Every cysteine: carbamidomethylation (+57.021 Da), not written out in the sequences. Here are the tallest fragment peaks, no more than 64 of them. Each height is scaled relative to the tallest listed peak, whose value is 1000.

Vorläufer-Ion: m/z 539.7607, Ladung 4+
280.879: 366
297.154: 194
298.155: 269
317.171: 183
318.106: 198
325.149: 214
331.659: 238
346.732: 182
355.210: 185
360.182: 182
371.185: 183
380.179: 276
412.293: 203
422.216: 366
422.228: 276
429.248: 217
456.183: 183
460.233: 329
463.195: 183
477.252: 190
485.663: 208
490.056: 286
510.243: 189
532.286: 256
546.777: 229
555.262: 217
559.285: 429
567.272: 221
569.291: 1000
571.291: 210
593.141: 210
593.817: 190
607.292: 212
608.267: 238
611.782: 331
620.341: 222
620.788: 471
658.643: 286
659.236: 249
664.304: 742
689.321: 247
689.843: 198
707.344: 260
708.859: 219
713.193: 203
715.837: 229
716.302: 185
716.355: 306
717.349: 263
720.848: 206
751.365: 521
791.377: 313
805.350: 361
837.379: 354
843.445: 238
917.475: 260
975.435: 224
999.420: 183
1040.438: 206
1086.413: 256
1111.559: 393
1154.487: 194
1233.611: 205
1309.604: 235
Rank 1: LKGEMMDLQHGSLFFSTSK 90%
Elemental formula: C95H150N24O29S2 | Theoretical neutral mass: 2155.0442 Da | Explained intensity: 27% | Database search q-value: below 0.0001 | Observed mass: 2155.014 Da
What each peak is:
y4	422.216
y5	569.291
y6	716.355
b5	559.285
b7	805.350
b11^2+	620.788
b12^2+	664.304
b13^2+	720.848
y10-18^2+	546.777
b11-18^2+	611.782
int(GEM)	318.106

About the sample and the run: Conditions of this sample: organism: Macaca fascicularis; material: sperm. The enzyme used for digestion was trypsin. Data were collected on timsTOF Pro.